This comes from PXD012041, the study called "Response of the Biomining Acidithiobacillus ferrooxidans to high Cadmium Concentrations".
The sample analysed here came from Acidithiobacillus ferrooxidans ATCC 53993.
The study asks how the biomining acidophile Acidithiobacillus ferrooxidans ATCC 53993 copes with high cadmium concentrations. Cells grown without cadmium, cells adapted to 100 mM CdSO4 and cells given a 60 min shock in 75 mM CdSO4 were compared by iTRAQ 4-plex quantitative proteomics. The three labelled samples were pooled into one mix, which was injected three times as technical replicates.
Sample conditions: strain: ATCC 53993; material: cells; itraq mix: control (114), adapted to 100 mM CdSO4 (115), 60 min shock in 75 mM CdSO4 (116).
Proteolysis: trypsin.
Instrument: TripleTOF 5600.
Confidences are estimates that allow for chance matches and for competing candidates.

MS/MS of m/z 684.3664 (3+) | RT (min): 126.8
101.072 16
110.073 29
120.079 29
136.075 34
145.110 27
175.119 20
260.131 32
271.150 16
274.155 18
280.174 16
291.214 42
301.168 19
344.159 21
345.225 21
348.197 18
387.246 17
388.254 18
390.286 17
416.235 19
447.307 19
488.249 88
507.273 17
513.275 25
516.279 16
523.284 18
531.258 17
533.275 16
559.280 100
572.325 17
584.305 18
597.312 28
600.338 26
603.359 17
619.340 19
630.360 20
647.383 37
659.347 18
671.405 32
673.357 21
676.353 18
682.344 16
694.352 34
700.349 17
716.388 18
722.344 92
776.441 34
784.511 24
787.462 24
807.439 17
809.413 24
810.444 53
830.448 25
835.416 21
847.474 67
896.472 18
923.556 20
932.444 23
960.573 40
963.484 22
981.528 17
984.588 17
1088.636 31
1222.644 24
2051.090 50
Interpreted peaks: immonium Q 101.072; immonium Y 136.075; cleaved tag 145.110; y1 175.119; y3-NH3²⁺ 280.174; a2 345.225; b3 488.249; b4 559.280; y9-NH3²⁺ 600.338; y4-NH3 630.360; a5 694.352; b5 722.344; y5 776.441; a6 807.439; y6-NH3 830.448; b6 835.416; y6 847.474; y14²⁺ 896.472; y7 960.573; b7 963.484; y8 1088.636; p 2051.090
Possible peptides: {"(itraq4)-DLDAYLQQLAEAEK(itraq4)R": 0.99}
Mods: an iTRAQ 4-plex tag on the N-terminus and an iTRAQ 4-plex tag on K14
Chemical formula: C84[13C]6H147N23[15N]2O29
Intensity explained: 47%
Backbone bonds with an ion: 10 of 14
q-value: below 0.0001
From protein: Threonine--tRNA ligase (thrS, B5EN57)
Residues: 227-241
Taxon: Acidithiobacillus ferrooxidans
Precursor neutral mass: 2050.077 Da